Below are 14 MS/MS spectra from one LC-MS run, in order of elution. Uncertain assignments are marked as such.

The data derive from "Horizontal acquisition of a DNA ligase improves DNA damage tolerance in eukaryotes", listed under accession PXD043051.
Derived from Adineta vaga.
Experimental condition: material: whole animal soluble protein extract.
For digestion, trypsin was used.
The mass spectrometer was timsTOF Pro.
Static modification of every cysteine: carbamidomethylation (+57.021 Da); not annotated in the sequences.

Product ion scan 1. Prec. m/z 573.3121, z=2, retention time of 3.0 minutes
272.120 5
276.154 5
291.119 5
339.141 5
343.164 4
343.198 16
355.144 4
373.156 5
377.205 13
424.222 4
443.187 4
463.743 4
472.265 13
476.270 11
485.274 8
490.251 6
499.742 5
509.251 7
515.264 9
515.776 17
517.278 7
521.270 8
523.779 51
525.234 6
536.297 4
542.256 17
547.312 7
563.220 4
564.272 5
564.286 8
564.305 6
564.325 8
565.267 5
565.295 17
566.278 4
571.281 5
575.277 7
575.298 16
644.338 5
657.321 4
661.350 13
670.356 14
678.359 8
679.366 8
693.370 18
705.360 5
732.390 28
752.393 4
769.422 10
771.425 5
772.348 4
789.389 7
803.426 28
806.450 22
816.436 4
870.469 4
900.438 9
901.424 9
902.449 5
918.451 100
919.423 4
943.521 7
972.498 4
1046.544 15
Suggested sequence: no confident match
Observed mass: 1144.610 Da

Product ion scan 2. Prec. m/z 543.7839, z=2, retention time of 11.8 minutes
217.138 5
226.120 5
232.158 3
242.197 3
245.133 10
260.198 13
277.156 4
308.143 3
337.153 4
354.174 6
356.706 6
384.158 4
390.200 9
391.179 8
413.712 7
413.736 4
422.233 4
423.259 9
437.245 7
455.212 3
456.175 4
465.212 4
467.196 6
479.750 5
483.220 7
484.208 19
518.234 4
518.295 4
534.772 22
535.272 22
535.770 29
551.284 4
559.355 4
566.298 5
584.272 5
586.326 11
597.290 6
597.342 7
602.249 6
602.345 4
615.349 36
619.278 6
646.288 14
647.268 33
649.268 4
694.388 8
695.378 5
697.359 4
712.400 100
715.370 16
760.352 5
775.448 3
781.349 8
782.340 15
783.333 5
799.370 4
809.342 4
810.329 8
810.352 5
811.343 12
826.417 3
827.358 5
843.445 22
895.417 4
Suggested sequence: QDKEYYLK
Estimated probability: 0.90
Formula: C50H75N11O16; Monoisotopic mass: 1085.5393 Da; Precursor mass error: +12.8 ppm; Intensity explained: 38%; Backbone bonds with an ion: 6 of 7; Observed mass: 1085.553 Da; Order taken from the database: L7-K8
Ion assignments: {"260.198": "y2", "423.259": "y3", "586.326": "y4", "715.370": "y5", "422.233": "y6^2", "479.750": "y7^2", "827.358": "b6", "697.359": "y5-H2O", "354.174": "b3-H2O", "483.220": "b4-H2O", "484.208": "b4-NH3", "646.288": "b5-H2O", "647.268": "b5-NH3", "809.342": "b6-H2O", "810.329": "b6-NH3", "534.772": "p-H2O^2", "535.272": "p-NH3^2", "456.175": "internal EYY", "584.272": "internal KEYY", "535.770": "p-NH3^2 13C"}
Likely co-fragmented peptide: MLMPPKNEK, charge 2, m/z 544.29; its peaks: b2 245.133, y3 390.200, y4 518.295, y5 615.349, y6 712.400, y7 843.445

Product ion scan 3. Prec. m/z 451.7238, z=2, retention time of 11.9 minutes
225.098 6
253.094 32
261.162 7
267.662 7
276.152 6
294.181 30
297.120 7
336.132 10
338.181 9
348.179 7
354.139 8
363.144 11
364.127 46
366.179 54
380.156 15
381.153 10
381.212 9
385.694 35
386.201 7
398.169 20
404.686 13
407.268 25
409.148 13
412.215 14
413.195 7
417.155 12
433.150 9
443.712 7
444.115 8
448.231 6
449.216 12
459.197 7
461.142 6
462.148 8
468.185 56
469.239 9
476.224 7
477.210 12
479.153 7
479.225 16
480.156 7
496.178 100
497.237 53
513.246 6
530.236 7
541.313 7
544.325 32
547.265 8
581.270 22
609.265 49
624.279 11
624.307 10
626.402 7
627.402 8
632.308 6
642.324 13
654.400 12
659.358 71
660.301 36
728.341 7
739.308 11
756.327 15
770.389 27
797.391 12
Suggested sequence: DQDHIFK
Estimated probability: 0.85
Formula: C40H59N11O13; Monoisotopic mass: 901.4294 Da; Precursor mass error: +4.1 ppm; Intensity explained: 50%; Backbone bonds with an ion: 5 of 6; Observed mass: 901.433 Da; Order taken from the database: D1-Q2
Ion assignments: {"294.181": "y2", "407.268": "y3", "544.325": "y4", "659.358": "y5", "496.178": "b4", "609.265": "b5", "756.327": "b6", "642.324": "y5-NH3", "770.389": "y6-NH3", "385.694": "y6-NH3^2", "479.153": "b4-NH3", "739.308": "b6-NH3", "468.185": "a4", "581.270": "a5", "728.341": "a6", "366.179": "internal DHI", "381.153": "internal QDH", "513.246": "internal DHIF"}

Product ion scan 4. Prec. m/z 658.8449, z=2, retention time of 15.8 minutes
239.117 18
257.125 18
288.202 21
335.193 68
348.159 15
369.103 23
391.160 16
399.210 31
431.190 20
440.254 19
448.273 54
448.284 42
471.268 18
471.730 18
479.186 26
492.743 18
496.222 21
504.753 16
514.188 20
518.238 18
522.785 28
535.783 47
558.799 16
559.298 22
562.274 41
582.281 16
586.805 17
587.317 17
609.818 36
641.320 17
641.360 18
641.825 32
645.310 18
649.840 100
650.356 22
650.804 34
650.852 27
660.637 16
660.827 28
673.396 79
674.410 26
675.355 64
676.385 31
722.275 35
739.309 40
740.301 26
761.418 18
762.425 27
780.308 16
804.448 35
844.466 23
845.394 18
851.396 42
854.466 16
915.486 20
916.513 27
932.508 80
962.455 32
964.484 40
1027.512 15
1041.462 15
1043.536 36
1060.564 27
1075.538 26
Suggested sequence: QQQQQDLITSK
Estimated probability: 0.95
Formula: C54H93N17O21; Monoisotopic mass: 1315.6732 Da; Precursor mass error: +1.6 ppm; Intensity explained: 33%; Backbone bonds with an ion: 6 of 10; Observed mass: 1315.675 Da; Order taken from the database: D6-L7, T9-K11
Ion assignments: {"335.193": "y3", "448.273": "y4", "676.385": "y6", "804.448": "y7", "932.508": "y8", "1060.564": "y9", "257.125": "b2", "915.486": "y8-NH3", "1043.536": "y9-NH3", "239.117": "b2-H2O", "739.309": "b6-NH3", "851.396": "b7-H2O", "964.484": "b8-H2O", "649.840": "p-H2O^2"}

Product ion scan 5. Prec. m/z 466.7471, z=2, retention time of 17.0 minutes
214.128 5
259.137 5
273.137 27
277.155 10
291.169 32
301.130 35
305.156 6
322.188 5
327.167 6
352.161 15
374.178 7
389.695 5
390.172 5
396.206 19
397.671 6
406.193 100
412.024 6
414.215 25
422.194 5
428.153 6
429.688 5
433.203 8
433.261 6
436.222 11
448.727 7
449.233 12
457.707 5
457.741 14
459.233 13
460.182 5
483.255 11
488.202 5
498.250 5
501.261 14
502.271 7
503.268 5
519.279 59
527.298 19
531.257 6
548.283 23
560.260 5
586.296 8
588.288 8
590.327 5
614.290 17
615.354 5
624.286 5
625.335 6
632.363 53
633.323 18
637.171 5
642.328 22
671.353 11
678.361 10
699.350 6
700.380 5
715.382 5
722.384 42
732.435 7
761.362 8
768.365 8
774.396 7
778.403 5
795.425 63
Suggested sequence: IWNIDSGK
Estimated probability: 0.40
Observed mass: 931.480 Da
Ion assignments: {"291.169": "y3", "406.193": "y4", "519.279": "y5", "633.323": "y6", "414.215": "b3", "527.298": "b4", "642.328": "b5", "501.261": "y5-H2O", "396.206": "b3-H2O", "768.365": "b7-H2O", "457.741": "p-H2O^2"}

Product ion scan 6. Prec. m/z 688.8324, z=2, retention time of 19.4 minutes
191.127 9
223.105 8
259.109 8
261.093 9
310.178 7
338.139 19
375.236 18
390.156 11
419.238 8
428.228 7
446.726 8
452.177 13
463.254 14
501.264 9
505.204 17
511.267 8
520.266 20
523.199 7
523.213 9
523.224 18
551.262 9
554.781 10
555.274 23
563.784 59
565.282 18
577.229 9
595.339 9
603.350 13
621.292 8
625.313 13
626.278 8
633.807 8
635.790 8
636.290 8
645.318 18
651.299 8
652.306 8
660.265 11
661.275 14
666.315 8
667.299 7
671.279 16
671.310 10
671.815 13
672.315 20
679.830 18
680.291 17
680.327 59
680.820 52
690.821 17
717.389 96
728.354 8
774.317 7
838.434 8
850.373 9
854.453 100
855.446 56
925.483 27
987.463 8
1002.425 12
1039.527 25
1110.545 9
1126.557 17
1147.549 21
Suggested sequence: no confident match
Observed mass: 1375.650 Da

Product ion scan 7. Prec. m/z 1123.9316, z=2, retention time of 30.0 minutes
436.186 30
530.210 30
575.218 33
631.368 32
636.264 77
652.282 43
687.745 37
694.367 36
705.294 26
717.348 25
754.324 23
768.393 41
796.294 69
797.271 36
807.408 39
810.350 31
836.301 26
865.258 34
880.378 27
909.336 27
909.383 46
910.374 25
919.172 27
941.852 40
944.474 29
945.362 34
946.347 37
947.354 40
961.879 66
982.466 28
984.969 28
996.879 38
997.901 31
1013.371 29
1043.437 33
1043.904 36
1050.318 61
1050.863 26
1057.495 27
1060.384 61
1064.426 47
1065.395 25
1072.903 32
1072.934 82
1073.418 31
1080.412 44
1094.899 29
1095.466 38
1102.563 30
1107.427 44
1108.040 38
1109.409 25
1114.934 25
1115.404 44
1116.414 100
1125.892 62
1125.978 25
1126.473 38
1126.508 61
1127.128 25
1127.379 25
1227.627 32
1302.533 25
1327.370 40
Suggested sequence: unknown
Observed mass: 2245.849 Da

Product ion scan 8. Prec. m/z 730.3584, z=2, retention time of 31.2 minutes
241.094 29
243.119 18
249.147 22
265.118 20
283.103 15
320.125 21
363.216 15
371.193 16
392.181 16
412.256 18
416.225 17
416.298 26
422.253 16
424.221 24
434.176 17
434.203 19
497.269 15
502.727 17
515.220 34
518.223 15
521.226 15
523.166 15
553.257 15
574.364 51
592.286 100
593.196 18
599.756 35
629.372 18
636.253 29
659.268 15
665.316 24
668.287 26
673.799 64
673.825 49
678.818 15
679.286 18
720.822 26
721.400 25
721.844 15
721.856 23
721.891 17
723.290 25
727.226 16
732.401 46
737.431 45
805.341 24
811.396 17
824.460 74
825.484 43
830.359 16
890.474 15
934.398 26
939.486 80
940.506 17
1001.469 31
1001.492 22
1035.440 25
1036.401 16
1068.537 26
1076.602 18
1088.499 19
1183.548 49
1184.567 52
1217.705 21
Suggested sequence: LYDDDTYSALRK
Estimated probability: 0.75
Observed mass: 1458.702 Da
Ion assignments: {"416.298": "y3", "574.364": "y5", "737.431": "y6", "1068.537": "y9", "1183.548": "y10", "592.286": "y10^2", "673.825": "y11^2", "392.181": "b3", "723.290": "b6", "721.844": "p-NH3^2"}

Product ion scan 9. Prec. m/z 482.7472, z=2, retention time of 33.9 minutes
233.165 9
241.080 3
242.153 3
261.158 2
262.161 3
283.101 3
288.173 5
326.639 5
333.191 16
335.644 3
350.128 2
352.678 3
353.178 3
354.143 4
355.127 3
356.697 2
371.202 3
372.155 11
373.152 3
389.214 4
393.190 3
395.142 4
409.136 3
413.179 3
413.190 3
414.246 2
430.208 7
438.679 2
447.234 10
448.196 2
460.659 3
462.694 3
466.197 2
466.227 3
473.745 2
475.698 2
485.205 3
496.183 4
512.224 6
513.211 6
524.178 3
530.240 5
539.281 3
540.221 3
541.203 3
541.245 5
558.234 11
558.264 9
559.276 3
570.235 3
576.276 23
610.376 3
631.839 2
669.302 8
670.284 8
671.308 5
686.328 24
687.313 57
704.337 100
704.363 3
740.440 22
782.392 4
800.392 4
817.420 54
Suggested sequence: FLQENWK
Estimated probability: 0.85
Formula: C46H65N11O12; Monoisotopic mass: 963.4814 Da; Precursor mass error: -1.6 ppm; Intensity explained: 62%; Backbone bonds with an ion: 5 of 6; Observed mass: 963.480 Da; Order taken from the database: W6-K7
Ion assignments: {"333.191": "y2", "447.234": "y3", "576.276": "y4", "704.337": "y5", "352.678": "y5^2", "817.420": "y6", "261.158": "b2", "389.214": "b3", "430.208": "y3-NH3", "558.264": "y4-H2O", "686.328": "y5-H2O", "687.313": "y5-NH3", "800.392": "y6-NH3", "371.202": "b3-H2O", "233.165": "a2", "473.745": "p-H2O^2"}

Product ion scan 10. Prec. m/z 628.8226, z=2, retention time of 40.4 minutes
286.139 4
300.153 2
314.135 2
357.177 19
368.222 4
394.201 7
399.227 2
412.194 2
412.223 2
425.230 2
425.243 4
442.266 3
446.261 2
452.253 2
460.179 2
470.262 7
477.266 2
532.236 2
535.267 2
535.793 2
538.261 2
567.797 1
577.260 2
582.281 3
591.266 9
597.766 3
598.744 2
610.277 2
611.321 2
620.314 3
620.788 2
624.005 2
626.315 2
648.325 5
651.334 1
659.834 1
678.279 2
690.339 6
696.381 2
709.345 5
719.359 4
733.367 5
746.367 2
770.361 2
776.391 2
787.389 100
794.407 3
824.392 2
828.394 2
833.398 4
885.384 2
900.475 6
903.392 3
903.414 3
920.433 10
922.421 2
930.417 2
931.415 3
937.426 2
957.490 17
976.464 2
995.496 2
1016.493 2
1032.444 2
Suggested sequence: ADIGLPVCQQR
Estimated probability: 0.95
Formula: C52H89N17O17S; Monoisotopic mass: 1255.6343 Da; Precursor mass error: -2.9 ppm; Intensity explained: 62%; Backbone bonds with an ion: 6 of 10; Observed mass: 1255.631 Da; Order taken from the database: A1-D2, C8-R11
Ion assignments: {"591.266": "y4", "690.339": "y5", "787.389": "y6", "394.201": "y6^2", "900.475": "y7", "957.490": "y8", "535.793": "y9^2", "300.153": "b3", "357.177": "b4", "470.262": "b5", "770.361": "y6-NH3", "452.253": "b5-H2O", "442.266": "a5", "620.314": "p-NH3^2", "286.139": "internal DIG", "399.227": "internal DIGL"}

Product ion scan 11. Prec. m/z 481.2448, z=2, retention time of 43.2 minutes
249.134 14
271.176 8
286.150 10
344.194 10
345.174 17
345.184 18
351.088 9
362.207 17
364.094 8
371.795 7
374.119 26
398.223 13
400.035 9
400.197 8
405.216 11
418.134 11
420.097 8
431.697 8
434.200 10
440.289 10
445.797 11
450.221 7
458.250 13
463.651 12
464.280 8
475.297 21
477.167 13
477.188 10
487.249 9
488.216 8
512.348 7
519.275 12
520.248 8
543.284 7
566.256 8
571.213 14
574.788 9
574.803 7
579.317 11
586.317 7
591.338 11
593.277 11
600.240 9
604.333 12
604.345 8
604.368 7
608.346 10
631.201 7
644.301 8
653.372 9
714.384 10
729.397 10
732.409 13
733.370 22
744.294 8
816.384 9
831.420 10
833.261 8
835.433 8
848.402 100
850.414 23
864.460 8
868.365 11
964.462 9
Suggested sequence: not identified
Observed mass: 960.475 Da

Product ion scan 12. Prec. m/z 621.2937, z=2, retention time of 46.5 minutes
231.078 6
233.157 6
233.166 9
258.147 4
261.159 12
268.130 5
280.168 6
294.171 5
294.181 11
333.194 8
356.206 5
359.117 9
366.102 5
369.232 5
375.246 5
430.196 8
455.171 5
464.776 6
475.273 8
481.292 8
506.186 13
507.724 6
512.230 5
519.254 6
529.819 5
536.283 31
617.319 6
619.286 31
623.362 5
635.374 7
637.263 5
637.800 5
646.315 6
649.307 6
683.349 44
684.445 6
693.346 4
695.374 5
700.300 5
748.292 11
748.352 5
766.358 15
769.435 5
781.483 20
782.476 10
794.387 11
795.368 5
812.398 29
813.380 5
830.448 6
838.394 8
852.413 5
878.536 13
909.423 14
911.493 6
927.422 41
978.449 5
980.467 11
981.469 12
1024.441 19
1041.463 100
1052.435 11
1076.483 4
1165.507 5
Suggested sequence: SINDEFNQFK
Estimated probability: 0.98
Formula: C55H80N14O19; Monoisotopic mass: 1240.5724 Da; Precursor mass error: +0.3 ppm; Intensity explained: 45%; Backbone bonds with an ion: 6 of 9; Observed mass: 1240.573 Da; Order taken from the database: S1-I2, N7-Q8, F9-K10
Ion assignments: {"294.181": "y2", "536.283": "y4", "683.349": "y5", "812.398": "y6", "927.422": "y7", "1041.463": "y8", "430.196": "b4", "519.254": "y4-NH3", "794.387": "y6-H2O", "795.368": "y6-NH3", "1024.441": "y8-NH3", "512.230": "y8-H2O^2", "506.186": "internal NDEF"}

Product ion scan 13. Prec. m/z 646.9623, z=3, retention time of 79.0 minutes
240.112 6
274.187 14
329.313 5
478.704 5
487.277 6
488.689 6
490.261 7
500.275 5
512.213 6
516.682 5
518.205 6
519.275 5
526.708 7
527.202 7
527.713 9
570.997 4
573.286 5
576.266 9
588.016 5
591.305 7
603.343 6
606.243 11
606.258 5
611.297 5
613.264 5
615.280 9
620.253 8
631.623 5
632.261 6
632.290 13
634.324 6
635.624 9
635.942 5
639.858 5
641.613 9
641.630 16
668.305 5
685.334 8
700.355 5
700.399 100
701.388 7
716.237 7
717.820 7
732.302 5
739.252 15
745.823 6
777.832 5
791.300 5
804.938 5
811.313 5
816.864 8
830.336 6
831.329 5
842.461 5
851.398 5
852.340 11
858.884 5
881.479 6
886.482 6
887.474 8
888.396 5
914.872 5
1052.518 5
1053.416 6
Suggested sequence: no confident match
Observed mass: 1937.865 Da

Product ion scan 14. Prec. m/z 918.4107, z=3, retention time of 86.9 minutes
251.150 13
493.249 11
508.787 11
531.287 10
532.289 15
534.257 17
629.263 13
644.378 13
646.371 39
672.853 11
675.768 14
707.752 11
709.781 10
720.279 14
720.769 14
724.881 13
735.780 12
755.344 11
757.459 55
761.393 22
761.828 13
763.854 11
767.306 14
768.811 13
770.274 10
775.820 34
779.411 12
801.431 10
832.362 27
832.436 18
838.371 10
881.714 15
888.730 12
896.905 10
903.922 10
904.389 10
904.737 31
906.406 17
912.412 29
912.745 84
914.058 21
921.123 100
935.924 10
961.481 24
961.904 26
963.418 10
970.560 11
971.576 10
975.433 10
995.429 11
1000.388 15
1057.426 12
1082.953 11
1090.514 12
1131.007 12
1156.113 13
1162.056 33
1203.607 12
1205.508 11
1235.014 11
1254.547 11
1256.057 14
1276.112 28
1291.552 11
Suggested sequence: unknown
Observed mass: 2752.210 Da